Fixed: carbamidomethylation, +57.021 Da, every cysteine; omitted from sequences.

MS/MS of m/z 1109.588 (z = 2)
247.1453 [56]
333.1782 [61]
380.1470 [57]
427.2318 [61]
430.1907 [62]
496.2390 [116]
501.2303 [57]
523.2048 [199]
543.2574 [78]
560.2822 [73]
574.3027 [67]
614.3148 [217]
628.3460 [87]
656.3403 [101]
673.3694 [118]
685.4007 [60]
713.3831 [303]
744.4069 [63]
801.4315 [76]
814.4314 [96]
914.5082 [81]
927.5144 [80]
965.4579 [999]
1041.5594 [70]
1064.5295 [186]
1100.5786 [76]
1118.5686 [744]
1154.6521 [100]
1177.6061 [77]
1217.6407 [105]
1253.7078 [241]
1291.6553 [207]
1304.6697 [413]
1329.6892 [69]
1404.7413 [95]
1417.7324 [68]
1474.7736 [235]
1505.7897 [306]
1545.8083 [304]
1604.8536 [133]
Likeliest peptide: VFAQNIAGISVPSSASNSVEIK - highly likely, 90%
Chemical formula: C97H160N26O33
Intensity explained: 40%
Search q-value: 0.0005
Taxon: Psylliodes chrysocephalus
Stretches of unproven order: V1-F2, A3-N5, P12-K22
Matched peaks: b2 at 247.1453 | int(AQNI) at 427.2318 | b5-NH3 at 543.2574 | b5 at 560.2822 | b6-NH3 at 656.3403 | b6 at 673.3694 | b7 at 744.4069 | b8 at 801.4315 | b9 at 914.5082 | precursor-H2O++ at 1100.5786 | y11 at 1118.5686 | y12 at 1217.6407 | y13 at 1304.6697 | y14 at 1417.7324 | y15 at 1474.7736 | y16 at 1545.8083
Likely also present: GKEDALVTLNLVPGSEVYGEK (2+, m/z 1109.58): y3 at 333.1782 | b4 at 430.1907 | y4 at 496.2390 | b5 at 501.2303 | b6 at 614.3148 | b7 at 713.3831 | b8 at 814.4314 | b9 at 927.5144 | y9 at 965.4579 | b10 at 1041.5594 | y10 at 1064.5295 | y11 at 1177.6061 | b12 at 1253.7078 | y12 at 1291.6553 | y13 at 1404.7413 | y14 at 1505.7897 | y15 at 1604.8536

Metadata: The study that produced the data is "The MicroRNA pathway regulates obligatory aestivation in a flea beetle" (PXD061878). The sample derives from Psylliodes chrysocephalus. Recorded for this sample: material: whole body, adult females (pool of 4). Cleavage enzyme: trypsin. Run on Q Exactive, fragmented with HCD.